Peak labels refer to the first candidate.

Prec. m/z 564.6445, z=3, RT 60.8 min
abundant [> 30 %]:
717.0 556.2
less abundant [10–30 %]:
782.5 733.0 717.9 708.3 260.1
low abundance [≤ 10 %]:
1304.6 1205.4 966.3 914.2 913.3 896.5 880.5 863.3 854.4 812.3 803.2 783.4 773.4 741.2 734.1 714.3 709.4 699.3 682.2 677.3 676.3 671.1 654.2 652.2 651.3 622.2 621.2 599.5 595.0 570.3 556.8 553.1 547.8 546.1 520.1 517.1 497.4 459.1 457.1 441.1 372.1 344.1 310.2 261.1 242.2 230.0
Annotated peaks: 717.0 b12²⁺ | 782.5 y13²⁺ | 260.1 y2 | 733.0 y12²⁺ | 708.3 b12-NH3²⁺ or b12-H2O²⁺ | 676.3 y11²⁺ | 651.3 y5 | 699.3 b6 | 497.4 y8²⁺ | 812.3 b7 | 441.1 y7²⁺ | 242.2 y2-H2O | 913.3 b8 | 914.2 b8 13C | 652.2 y5 13C | 880.5 y7
Candidate sequences:
1) KVINDEITKFEDLK (prob. 0.99)
Modified residues: none
Error: -1.5 ppm
Intensity explained: 62%
Bonds covered: 8 of 13
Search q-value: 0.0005
Residues the ladder does not order: N4-E6, F10-D12, L13-K14

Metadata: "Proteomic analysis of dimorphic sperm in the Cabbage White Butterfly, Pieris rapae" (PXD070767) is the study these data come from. Sample source (organism): Pieris rapae rapae. Sperm from ejaculatory duct separated by panning in PBS with protease inhibitor, pelleted; tryptic peptides on 50 cm PepMap C18, 240 min gradient, Orbitrap Fusion Lumos DDA positive mode, CID MS2; label-free quantification in Proteome Discoverer 2.4. Sample details: health: wild-caught adult male. The digesting enzyme was trypsin. Acquisition details: instrument Orbitrap Fusion Lumos, fragmentation CID. Fragment m/z values are accurate only to about 0.5.